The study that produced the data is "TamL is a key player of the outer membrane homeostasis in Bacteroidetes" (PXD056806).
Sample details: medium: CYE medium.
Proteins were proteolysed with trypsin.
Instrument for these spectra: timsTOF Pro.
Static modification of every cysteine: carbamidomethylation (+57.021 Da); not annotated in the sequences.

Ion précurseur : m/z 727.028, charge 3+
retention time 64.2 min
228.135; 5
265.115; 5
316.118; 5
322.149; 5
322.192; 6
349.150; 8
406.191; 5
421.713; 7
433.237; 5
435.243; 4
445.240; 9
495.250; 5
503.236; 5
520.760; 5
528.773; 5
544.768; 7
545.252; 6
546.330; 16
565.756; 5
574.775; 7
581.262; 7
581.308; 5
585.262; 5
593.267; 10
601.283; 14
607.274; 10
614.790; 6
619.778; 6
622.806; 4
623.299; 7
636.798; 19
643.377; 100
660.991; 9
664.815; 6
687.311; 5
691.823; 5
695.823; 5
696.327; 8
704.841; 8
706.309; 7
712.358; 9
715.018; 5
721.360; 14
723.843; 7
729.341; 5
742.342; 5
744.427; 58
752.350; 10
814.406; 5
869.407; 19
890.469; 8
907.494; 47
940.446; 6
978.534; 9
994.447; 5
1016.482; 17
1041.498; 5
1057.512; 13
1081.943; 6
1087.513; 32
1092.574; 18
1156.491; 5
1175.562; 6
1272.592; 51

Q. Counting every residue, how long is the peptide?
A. 19 residues.

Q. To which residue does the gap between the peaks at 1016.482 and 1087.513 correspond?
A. Between the peaks lies a gap of 71.031, matching alanine (A), for which the residue mass is 71.037.

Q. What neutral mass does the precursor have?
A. 2178.062 Da, found by subtracting 1.00728 from the m/z and multiplying the difference by 3.

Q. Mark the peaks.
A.
y6++ 322.192
internal-NAY 349.150
y4 433.237
y8-H2O++ 445.240
y5 546.330
b10++ 601.283
b11++ 636.798
y6 643.377
precursor-NH3+++ 721.360
y7 744.427
b7 869.407
y8-NH3 890.469
y8 907.494
y9 978.534
b8 1016.482
b9 1087.513
y10 1092.574
b11 1272.592

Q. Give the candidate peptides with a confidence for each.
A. VYKDSFEFANAYTPLGTQK, 0.99

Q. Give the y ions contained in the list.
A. y4, y5, y6, y7, y8, y9 and y10.

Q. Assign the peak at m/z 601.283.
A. m/z 601.283 is labelled b10++, which refers to the first 10 residues (VYKDSFEFAN), charge 2+.

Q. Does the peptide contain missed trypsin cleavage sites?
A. missed=1; after K3.

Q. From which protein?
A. DUF6298 domain-containing protein (Fjoh_4090, A5FCG5), residues 179 to 197.